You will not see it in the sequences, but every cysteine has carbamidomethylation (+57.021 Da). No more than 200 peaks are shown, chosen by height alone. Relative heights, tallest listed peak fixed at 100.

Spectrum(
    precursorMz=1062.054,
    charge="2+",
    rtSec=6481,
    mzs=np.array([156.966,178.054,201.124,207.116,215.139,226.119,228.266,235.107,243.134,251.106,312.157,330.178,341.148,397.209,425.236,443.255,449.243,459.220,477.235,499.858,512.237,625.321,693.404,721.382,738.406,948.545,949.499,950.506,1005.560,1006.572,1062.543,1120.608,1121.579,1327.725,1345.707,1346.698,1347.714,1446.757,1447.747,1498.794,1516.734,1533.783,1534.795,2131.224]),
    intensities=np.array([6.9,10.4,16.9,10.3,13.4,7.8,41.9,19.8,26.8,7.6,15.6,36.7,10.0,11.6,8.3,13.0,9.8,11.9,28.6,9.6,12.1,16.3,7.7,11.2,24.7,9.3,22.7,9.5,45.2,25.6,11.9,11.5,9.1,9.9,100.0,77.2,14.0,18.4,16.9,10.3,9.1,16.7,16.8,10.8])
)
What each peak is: 201.124 internal SL, 207.116 a2, 215.139 internal LE-CO, 226.119 internal PQ, 235.107 b2, 243.134 internal LE, 251.106 internal YS, 330.178 b3-H2O, 341.148 internal PQD, 397.209 y3, 443.255 internal SLEL, 449.243 a4, 459.220 b4-H2O, 477.235 b4, 512.237 y4, 625.321 y5, 721.382 y6-NH3, 738.406 y6, 948.545 y8, 1005.560 y9, 1006.572 y9 isotope, 1345.707 y12, 1446.757 y13, 1498.794 b14, 1533.783 y14, 1534.795 y14 isotope
Sequence: FSLELSTPQDGPILLDYSK - 99%
Formula: C97H151N21O32
Calculated mass: 2122.0834 Da
Share of listed intensity explained: 64%
Cleavages seen: 11 of 18
Order taken from the database: F1-S2, L3-E4, P8-D10, P12-I13, Y17-K19

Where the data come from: organism=Temnothorax nylanderi. The protease here was trypsin. MS2 spectra: HCD, acquired on Q Exactive HF.